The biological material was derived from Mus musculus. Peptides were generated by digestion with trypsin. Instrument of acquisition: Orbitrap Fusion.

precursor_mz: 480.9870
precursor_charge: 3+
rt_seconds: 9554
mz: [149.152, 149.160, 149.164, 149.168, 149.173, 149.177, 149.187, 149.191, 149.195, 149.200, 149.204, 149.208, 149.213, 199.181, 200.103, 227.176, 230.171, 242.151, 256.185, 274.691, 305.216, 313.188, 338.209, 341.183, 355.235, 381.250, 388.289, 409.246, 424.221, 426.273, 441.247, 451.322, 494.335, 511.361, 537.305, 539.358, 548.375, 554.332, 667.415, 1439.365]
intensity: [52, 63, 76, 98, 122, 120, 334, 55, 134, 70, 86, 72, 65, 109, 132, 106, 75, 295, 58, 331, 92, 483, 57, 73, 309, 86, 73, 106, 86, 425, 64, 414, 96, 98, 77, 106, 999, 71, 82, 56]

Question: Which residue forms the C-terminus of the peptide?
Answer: Lysine (K).

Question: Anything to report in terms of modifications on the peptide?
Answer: Yes, it has a TMTpro tag on K10.

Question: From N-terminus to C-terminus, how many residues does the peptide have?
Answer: Length: 10 residues.

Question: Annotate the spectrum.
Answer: 199.181 -> a2 | 200.103 -> int. QA | 227.176 -> b2 | 242.151 -> int. LQ | 274.691 -> y2^2+ | 305.216 -> intact tag | 313.188 -> int. LQA | 338.209 -> b3-NH3 | 355.235 -> b3 | 409.246 -> b4-NH3 | 426.273 -> b4 | 441.247 -> int. QAIQ | 451.322 -> y1 | 511.361 -> a5 | 539.358 -> b5 | 548.375 -> y2 | 667.415 -> b6

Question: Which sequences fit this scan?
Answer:
1) ILQAIQLLPK(tmtpro) (0.99)

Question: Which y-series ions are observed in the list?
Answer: y1 and y2.

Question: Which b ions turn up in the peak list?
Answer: b2, b3, b4, b5 and b6.

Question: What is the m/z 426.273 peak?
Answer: Ion b4 is the peak at m/z 426.273: the first 4 residues (ILQA), charge 1+.

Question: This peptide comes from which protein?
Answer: Ankyrin repeat and sterile alpha motif domain-containing protein 1B (Anks1b, Q8BIZ1), residues 865 to 874.